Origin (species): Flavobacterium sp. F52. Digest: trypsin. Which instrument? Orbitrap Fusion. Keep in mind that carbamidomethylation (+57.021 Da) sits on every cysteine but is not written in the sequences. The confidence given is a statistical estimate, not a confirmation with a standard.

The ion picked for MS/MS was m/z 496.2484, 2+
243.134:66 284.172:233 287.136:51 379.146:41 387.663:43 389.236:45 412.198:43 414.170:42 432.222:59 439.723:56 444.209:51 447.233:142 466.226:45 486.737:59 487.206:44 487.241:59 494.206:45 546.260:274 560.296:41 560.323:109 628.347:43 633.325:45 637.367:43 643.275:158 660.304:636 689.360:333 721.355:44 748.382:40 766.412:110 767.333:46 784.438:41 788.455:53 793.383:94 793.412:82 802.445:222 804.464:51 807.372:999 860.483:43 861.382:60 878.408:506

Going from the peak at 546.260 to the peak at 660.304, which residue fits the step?
That is a gap of 114.044, so it matches asparagine (N) (residue mass 114.043).

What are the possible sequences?
LAFNNQER (confidence 0.99)

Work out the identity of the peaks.
807.37  y6
660.30  y5
878.41  y7
546.26  y4
643.28  y5-NH3
861.38  y7-NH3
487.24  prec-H2O++
432.22  y3
287.14  y2-NH3

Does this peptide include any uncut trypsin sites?
Missed cleavages: none.

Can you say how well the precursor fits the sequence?
The calculated m/z equals 496.2514; accordingly, the error equals -6.1 ppm.

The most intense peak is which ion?
That's y6 at m/z 807.372, in other words the last 6 residues (FNNQER), charge 1+.